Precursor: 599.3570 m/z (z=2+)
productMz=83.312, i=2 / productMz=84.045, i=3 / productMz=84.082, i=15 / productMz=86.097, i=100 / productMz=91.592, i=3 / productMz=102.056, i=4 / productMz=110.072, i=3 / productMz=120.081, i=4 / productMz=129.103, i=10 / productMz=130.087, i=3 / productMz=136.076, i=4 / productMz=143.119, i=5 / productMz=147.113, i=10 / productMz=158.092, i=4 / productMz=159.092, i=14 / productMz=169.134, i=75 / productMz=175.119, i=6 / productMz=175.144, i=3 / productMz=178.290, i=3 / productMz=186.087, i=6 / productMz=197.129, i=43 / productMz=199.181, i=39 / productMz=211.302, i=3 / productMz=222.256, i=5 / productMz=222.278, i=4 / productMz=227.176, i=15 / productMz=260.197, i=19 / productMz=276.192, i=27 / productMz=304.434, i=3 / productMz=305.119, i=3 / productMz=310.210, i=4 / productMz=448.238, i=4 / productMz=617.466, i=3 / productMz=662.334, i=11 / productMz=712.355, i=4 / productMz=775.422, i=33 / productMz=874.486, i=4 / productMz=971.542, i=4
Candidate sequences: {"LLPVLSAEDLK": "99%"}
Modified residues: none | Chemical formula: C55H96N12O17 | Mass error: -1.8 ppm | Intensity explained: 77% | Bond coverage: 6 of 10 | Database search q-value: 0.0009 | Protein match: FAD dependent oxidoreductase domain-containing protein (SMACR_05463, A0A8S8ZLA0) | Protein positions: 154-164 | Taxon: Sordaria macrospora | Order not fixed by the main ion series: S6-D9
Fragment assignments: 147.113 (y1 +K); 260.197 (y2 +L); 662.334 (y6); 775.422 (y7 +L); 874.486 (y8 +V); 971.542 (y9 +P); 227.176 (b2 +LL); 129.103 (y1-H2O); 130.087 (y1-NH3); 199.181 (a2); 169.134 (PV-CO internal); 197.129 (PV internal); 84.045 (E-H2O immonium); 84.082 (K-NH3 immonium); 86.097 (L/I immonium); 102.056 (E immonium)

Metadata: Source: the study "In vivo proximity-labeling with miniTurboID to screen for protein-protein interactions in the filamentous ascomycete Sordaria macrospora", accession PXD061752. The sample material stems from Sordaria macrospora. Conditions of this sample: material: mycelium, biotin affinity-enriched proteins; medium: Biomalt maize medium. Protease: trypsin. Instrument used: Q Exactive HF. Multiply charged fragments may be listed at their singly charged m/z, since the data were charge-deconvoluted.